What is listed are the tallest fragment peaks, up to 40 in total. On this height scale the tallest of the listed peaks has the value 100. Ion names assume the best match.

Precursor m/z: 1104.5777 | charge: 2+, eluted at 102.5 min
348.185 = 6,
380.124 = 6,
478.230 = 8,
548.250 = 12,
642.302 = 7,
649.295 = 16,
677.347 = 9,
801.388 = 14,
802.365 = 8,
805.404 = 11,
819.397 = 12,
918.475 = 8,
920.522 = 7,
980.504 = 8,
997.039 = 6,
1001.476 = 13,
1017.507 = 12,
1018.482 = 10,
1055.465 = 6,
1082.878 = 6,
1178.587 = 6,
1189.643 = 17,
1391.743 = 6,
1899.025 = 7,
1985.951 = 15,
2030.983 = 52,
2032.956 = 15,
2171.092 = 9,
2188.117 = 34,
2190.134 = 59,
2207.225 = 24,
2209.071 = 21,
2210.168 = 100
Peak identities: 348.185 = y_3, 548.250 = b_5, 649.295 = b_6, 677.347 = y_6, 801.388 = b_8-18, 802.365 = b_8-17, 805.404 = y_7, 819.397 = b_8, 918.475 = y_8, 997.039 = y_19^2+, 1189.643 = y_11
Proposed peptide: TNFANTGLSIGTLLQSLESNK (0.90)
Formula: C95H158N26O34; Theoretical neutral mass: 2207.1434 Da; Bond coverage: 9 of 20; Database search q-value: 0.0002; Precursor neutral mass: 2207.141 Da

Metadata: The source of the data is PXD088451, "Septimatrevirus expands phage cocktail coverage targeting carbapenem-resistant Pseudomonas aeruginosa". The protease here was trypsin. MS/MS acquired on timsTOF HT.